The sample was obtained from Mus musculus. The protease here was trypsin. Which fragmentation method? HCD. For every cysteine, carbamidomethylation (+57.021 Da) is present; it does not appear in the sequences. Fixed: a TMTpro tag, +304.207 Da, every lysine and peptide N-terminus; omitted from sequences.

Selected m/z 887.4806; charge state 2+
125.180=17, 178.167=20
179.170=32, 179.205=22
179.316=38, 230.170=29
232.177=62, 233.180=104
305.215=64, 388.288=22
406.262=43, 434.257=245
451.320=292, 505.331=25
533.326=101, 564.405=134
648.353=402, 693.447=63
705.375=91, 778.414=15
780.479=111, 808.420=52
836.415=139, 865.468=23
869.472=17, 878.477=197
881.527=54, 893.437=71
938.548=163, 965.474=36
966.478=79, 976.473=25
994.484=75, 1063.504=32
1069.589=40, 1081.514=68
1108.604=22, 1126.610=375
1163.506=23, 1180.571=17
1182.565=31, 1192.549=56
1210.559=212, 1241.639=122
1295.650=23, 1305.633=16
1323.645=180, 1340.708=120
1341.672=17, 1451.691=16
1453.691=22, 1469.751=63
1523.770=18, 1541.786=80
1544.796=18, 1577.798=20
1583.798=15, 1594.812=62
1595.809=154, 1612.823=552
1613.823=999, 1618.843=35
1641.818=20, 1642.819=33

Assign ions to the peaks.
- 451.320: y1
- 564.405: y2
- 693.447: y3
- 780.479: y4
- 881.527: y5
- 938.548: y6
- 1069.589: y7
- 1126.610: y8
- 1241.639: y9
- 1340.708: y10
- 434.257: b1
- 533.326: b2
- 648.353: b3
- 705.375: b4
- 836.415: b5
- 893.437: b6
- 994.484: b7
- 1081.514: b8
- 1210.559: b9
- 1323.645: b10
- 1108.604: y8-H2O
- 976.473: b7-H2O
- 1063.504: b8-H2O
- 1192.549: b9-H2O
- 1305.633: b10-H2O
- 406.262: a1
- 505.331: a2
- 808.420: a5
- 1182.565: a9
- 1295.650: a10
- 878.477: p-H2O^2
- 305.215: tag ion

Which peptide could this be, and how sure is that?
EVDGMGTSEIK, probability 0.99